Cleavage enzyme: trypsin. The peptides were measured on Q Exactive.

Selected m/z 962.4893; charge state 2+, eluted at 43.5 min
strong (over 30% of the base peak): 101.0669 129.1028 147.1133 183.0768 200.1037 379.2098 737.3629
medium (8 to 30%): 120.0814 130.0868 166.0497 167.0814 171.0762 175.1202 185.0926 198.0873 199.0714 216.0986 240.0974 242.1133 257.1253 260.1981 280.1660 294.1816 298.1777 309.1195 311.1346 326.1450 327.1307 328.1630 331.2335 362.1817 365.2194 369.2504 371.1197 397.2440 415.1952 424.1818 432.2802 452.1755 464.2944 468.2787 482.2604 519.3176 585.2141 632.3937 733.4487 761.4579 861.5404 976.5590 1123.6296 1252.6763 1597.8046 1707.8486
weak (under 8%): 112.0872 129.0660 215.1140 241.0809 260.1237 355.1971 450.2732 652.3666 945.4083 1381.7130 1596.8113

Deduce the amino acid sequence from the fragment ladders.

The precursor ion at m/z 962.4893 carries charge 2+, so its neutral mass is 1922.964 Da.

Here is the y series, read from the C-terminus and starting from water plus a proton (19.018):
y1 147.1133: +128.0955 = K
y2 260.1981: +113.0848 = L/I
y3 331.2335: +71.0354 = A
y4 432.2802: +101.0467 = T
y5 519.3176: +87.0374 = S
y6 632.3937: +113.0761 = L/I
y7 733.4487: +101.0550 = T
y8 861.5404: +128.0917 = K
y9 976.5590: +115.0186 = D
y10 1123.6296: +147.0706 = F
y11 1252.6763: +129.0467 = E
y12 1381.7130: +129.0367 = E
y14 1596.8113: +215.0983 = a gap (could be N + T, or Q + S, in either order)
End of the y ladder to MH+: 327.16 = an unresolved gap

b ladder, starting at 1.007 for a proton, read from the N-terminus:
b2 200.1037: +199.0964 = a gap (could be A + Q, in either order)
b3 328.1630: +128.0593 = Q
b4 415.1952: +87.0322 = S

Joining the ladders at b 415.1952 and y 1381.7130: 128.07 = Q

These singly charged ions give only part of the sequence: [gap 199.0964]QSQEEFDKTLSTALK. Read L as L or I.

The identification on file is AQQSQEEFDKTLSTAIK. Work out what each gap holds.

AQ weighs 199.096, for the gap of 199.0964.
Calculated mass 1922.959 Da; observed 1922.964 Da.

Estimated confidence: 99%
Peak annotations: 200.1037 (b2), 147.1133 (y1), 129.1028 (y1-18), 183.0768 (b2-17), 130.0868 (y1-17), 260.1981 (y2), 861.5404 (y8), 1252.6763 (y11), 519.3176 (y5), 976.5590 (y9), 733.4487 (y7), 328.1630 (b3), 120.0814 (imm(F)), 1123.6296 (y10), 1707.8486 (y15-17), 331.2335 (y3), 432.2802 (y4), 311.1346 (b3-17), 242.1133 (internal STA-18), 415.1952 (b4), 1597.8046 (y14 isotope), 632.3937 (y6), 1381.7130 (y12), 1596.8113 (y14), 260.1237 (internal STA)